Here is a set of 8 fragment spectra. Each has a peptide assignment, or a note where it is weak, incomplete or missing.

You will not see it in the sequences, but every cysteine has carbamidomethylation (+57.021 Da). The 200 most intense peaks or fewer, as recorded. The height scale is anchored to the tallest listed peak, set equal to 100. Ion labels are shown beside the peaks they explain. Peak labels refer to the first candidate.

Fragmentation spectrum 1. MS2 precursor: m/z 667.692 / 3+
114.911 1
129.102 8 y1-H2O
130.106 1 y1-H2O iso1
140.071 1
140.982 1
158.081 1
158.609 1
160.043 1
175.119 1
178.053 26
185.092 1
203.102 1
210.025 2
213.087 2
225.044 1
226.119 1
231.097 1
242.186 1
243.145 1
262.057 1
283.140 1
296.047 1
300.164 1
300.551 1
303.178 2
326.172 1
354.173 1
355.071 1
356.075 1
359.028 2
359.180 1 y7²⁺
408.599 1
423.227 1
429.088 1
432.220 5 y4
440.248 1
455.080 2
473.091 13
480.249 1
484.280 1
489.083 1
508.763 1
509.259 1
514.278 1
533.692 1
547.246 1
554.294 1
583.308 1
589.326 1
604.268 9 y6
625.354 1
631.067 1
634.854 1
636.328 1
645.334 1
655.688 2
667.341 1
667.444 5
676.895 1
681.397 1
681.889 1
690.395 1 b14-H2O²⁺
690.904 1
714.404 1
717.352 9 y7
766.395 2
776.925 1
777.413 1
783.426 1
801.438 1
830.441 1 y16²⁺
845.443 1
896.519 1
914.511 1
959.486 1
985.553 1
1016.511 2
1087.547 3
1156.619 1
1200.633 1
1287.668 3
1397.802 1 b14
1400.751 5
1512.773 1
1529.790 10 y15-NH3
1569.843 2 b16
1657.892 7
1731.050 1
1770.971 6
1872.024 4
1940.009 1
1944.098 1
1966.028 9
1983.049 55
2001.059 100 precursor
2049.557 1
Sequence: GAGRIAEVGARFVLDGMPGK
Match confidence: 60%
Also possible: none of these, probability 40%
Observed mass: 2000.054 Da

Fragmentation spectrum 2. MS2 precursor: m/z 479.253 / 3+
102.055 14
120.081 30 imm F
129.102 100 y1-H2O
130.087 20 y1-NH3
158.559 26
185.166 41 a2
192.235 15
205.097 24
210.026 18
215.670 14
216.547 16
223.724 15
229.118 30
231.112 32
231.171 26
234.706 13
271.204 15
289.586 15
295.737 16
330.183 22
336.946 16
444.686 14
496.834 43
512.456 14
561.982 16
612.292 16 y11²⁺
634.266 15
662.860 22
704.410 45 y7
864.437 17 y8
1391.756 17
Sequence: VIDLMCPFAKGGK
Match confidence: 90%
Bonds covered: 3 of 12; Species: Escherichia coli; Observed mass: 1434.737 Da

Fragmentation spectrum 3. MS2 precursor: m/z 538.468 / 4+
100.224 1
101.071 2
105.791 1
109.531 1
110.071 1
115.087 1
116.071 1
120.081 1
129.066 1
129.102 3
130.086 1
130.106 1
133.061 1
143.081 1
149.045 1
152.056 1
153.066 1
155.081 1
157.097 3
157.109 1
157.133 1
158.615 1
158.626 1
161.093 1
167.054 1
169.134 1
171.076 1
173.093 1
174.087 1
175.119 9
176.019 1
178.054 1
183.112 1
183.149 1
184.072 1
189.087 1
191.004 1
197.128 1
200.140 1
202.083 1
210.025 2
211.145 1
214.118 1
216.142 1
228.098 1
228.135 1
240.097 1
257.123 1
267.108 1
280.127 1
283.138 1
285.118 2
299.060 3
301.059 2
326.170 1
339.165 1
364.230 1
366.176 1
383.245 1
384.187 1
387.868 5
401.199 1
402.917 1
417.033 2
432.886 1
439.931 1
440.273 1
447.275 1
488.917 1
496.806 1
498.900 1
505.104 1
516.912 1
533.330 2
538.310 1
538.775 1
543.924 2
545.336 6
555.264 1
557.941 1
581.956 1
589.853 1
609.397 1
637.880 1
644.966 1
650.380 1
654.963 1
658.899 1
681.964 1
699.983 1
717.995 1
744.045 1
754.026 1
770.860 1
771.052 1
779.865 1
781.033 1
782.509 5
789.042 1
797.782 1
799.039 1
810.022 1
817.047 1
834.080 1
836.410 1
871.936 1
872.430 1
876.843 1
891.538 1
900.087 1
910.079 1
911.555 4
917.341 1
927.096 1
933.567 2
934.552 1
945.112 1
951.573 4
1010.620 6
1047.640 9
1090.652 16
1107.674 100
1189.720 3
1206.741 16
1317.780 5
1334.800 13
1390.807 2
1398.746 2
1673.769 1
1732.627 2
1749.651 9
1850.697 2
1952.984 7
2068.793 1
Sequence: not identified
Observed mass: 2149.843 Da

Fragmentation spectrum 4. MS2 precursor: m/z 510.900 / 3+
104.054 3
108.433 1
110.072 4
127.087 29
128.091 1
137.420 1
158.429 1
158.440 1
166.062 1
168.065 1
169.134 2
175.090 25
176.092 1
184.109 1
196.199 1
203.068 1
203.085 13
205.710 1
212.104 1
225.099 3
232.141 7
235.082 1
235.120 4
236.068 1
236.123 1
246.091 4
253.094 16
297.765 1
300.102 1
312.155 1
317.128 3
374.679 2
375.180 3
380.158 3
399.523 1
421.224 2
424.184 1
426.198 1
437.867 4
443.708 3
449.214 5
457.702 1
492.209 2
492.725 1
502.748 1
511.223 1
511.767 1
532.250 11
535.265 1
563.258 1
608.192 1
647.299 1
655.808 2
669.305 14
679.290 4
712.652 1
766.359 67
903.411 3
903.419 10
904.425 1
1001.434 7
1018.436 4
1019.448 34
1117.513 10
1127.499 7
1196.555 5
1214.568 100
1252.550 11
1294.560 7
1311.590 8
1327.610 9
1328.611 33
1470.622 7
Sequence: unassigned
Observed mass: 1529.678 Da

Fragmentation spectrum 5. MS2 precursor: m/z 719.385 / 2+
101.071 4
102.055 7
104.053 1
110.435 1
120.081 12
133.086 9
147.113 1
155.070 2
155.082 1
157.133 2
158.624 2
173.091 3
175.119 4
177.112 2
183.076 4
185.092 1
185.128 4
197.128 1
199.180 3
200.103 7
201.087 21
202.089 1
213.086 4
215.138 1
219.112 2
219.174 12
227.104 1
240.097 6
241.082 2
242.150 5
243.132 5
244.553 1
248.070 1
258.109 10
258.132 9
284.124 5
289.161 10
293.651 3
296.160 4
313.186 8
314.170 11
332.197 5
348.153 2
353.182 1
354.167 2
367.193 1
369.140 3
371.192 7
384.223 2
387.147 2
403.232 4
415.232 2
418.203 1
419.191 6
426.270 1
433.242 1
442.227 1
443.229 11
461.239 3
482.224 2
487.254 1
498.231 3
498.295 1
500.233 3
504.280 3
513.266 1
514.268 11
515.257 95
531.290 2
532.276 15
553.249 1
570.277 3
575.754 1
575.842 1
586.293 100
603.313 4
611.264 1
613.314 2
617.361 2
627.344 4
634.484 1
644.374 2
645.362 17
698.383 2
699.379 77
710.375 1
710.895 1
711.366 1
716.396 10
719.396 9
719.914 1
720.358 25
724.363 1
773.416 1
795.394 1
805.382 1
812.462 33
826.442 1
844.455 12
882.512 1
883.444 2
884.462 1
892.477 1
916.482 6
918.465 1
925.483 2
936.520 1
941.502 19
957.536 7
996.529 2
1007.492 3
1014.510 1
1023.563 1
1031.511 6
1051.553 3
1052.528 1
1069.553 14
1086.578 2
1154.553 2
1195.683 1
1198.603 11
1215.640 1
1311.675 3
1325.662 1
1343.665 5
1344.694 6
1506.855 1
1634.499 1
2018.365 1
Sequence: no confident match
Observed mass: 1436.755 Da

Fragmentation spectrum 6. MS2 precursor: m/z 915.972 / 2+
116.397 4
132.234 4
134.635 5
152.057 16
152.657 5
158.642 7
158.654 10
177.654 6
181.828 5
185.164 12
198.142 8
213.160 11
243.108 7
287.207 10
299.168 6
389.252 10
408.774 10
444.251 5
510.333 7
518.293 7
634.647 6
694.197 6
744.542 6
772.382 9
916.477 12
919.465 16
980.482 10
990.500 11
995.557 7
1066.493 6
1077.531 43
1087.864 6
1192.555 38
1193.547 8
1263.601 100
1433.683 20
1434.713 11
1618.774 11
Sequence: unassigned
Observed mass: 1829.929 Da

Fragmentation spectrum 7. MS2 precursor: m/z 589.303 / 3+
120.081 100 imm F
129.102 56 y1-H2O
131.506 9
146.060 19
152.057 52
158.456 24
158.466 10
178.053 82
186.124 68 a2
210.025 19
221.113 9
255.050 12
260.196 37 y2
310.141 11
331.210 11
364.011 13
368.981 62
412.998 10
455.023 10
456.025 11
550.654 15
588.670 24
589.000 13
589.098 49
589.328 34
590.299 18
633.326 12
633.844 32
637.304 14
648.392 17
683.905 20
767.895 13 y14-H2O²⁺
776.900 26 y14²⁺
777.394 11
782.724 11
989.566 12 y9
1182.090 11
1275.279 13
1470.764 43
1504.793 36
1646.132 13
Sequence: NVEASFELNDASKTIK
Match confidence: 60%
Also possible: none of these, probability 40%
Observed mass: 1764.887 Da

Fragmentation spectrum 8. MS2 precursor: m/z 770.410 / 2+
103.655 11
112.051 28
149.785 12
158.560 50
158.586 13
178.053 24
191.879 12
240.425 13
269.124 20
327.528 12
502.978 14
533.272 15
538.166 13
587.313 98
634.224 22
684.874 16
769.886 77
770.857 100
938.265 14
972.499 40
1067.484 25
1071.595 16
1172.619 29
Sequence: none found
Observed mass: 1538.805 Da

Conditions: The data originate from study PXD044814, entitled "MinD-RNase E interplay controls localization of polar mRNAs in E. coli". The sample was sourced from Escherichia coli. The enzyme used for digestion was trypsin. Note that the instrument was Q Exactive Plus. Note that fragments of known charge are reported as if singly charged.